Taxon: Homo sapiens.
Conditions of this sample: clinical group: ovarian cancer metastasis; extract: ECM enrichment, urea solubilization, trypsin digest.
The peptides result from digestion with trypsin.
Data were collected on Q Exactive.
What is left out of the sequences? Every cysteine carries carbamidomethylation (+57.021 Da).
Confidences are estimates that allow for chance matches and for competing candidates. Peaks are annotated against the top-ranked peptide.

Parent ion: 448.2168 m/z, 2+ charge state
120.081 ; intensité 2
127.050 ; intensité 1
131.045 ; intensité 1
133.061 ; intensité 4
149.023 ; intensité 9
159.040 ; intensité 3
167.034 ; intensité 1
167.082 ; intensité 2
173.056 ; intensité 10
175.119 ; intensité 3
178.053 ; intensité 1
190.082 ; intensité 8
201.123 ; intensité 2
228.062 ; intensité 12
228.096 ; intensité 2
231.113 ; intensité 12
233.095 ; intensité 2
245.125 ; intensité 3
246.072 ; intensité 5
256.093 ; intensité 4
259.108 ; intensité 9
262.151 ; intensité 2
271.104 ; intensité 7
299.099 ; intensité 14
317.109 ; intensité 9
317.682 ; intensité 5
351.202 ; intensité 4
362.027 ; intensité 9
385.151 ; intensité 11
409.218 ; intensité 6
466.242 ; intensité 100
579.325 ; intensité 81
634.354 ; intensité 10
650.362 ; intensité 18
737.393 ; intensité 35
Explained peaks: 175.119 (y(1) +R), 262.151 (y(2) +S), 409.218 (y(3) +F), 466.242 (y(4) +G), 579.325 (y(5) +I), 650.362 (y(6) +A), 737.393 (y(7) +S), 159.040 (b(1) +[Carbamyl]-D), 246.072 (b(2) +S), 317.109 (b(3) +A), 245.125 (y(2)-NH3), 228.062 (b(2)-H2O), 299.099 (b(3)-H2O), 131.045 (a(1)), 120.081 (imm. F)
Potential peptides:
- [Carbamyl]-DSAIGFSR: good
Modifications: carbamylation on the N-terminus
Theoretical neutral mass: 894.4195 Da
Error: -0.6 ppm
Intensity explained: 72%
Backbone bonds with an ion: 7 of 7
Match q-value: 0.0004
Protein match: Lactotransferrin (LTF, P02788)
Species: Homo sapiens